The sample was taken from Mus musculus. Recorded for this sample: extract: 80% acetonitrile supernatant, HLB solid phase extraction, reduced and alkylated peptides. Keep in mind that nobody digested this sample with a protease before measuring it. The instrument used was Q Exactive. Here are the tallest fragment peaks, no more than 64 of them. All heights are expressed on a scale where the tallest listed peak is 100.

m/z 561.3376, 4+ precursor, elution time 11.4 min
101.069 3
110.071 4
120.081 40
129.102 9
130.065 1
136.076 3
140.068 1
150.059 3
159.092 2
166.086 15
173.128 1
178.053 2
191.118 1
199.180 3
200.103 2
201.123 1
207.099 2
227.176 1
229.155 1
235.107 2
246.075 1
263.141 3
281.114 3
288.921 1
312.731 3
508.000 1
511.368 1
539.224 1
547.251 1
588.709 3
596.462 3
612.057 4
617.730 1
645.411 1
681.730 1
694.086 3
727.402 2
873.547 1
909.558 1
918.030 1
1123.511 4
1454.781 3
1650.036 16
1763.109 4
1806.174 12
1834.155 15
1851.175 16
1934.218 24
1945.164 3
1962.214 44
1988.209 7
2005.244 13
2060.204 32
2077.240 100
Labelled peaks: 120.081 imm(F), 166.086 y1, 199.180 a2, 200.103 internal AQ, 227.176 b2, 281.114 y2, 312.731 b5++, 511.368 b4, 612.057 b15+++, 873.547 b14-NH3++, 1650.036 b13, 1763.109 b14, 1834.155 b15, 1934.218 a16, 1962.214 b16, 2060.204 b17-NH3, 2077.240 b17
Likeliest peptide: LIRKLPFQRLVREIAQDF
Assignment confidence: 0.90
PTMs: none
Molecular formula: C104H172N30O25
Error: +4.6 ppm
Explained intensity: 72%